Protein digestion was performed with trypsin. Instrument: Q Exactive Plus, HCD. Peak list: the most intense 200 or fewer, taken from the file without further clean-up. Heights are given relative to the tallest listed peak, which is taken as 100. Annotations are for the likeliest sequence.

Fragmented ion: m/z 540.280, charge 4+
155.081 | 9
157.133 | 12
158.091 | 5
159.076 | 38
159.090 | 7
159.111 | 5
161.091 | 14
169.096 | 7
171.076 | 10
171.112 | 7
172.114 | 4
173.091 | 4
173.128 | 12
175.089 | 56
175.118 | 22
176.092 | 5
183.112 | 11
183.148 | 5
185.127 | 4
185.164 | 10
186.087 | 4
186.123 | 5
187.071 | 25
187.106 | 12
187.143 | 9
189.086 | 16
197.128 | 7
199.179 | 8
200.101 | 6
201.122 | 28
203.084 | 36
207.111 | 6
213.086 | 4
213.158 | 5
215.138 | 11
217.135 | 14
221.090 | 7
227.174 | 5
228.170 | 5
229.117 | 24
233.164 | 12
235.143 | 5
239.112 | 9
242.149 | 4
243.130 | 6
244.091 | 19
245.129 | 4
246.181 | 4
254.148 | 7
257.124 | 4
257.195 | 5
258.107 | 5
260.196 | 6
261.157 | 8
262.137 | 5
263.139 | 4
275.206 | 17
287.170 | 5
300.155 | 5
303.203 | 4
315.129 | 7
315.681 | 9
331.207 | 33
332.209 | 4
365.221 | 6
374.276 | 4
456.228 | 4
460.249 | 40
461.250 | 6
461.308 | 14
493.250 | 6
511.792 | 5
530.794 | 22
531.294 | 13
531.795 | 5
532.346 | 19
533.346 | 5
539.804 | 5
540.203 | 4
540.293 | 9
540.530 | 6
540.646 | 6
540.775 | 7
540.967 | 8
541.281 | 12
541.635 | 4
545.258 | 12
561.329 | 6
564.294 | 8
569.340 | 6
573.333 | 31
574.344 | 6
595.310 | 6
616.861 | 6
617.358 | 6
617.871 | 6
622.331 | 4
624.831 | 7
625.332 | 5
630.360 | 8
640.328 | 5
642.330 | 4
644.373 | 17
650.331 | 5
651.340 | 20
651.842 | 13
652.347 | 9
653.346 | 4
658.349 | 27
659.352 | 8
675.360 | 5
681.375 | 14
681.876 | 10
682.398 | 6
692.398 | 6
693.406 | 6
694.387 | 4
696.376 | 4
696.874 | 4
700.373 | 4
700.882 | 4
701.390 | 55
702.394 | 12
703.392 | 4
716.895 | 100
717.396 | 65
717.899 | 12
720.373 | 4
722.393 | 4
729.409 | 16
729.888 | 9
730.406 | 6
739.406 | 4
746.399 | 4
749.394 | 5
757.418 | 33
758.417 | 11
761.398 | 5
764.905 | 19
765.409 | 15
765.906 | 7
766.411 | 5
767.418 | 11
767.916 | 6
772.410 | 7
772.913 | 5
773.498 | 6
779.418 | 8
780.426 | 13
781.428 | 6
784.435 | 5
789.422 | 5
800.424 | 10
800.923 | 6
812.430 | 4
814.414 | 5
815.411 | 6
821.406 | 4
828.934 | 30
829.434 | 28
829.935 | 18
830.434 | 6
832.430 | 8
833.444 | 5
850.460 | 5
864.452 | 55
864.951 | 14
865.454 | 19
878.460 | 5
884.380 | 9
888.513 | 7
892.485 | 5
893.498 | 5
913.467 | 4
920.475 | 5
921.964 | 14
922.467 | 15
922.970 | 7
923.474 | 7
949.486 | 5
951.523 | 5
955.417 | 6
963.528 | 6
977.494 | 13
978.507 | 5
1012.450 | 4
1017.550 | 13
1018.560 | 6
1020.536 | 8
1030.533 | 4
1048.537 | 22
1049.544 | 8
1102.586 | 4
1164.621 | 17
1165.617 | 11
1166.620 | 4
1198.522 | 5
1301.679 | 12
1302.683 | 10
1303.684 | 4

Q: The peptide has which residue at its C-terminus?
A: K = lysine.

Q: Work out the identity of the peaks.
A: 175.089 is a2 | 864.452 is y17 2+ | 203.084 is b2 | 828.934 is y16 2+ | 829.434 is y16 2+ M+1 | 651.340 is y11 2+ | 764.905 is y14 2+ | 865.454 is y17 2+ M+2 | 532.346 is y5 | 244.091 is int(DAG) | 829.935 is y16 2+ M+2 | 275.206 is y2 | 1164.621 is y10 | 765.409 is y14 2+ M+1 | 922.467 is y18 2+ M+1 | 921.964 is y18 2+ | 864.951 is y17 2+ M+1 | 461.308 is y4 | 651.842 is y11 2+ M+1 | 1017.550 is y9 | 1301.679 is y11 | 1165.617 is y10 M+1 | 1302.683 is y11 M+1 | 800.424 is y15 2+ | 652.347 is y11 2+ M+2 | 315.129 is int(DAGA) | 923.474 is y18 2+ M+3 | 765.906 is y14 2+ M+2 | 922.970 is y18 2+ M+2 | 888.513 is y8 | 830.434 is y16 2+ M+3 | 200.101 is int(AGA) | 1018.560 is y9 M+1 | 800.923 is y15 2+ M+1 | 300.155 is int(IDA) | 257.195 is y2-H2O | 533.346 is y5 M+1 | 766.411 is y14 2+ M+3 | 176.092 is a2 M+1 | 374.276 is y3 | 257.124 is int(GAAG) | 1166.620 is y10 M+2 | 1303.684 is y11 M+2

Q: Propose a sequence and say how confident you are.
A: AMIDAGAAGVHFEDQLASVKK (confidence 0.99)

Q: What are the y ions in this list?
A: y2, y3, y4, y5, y8, y9, y10, y11, y14, y15, y16, y17 and y18.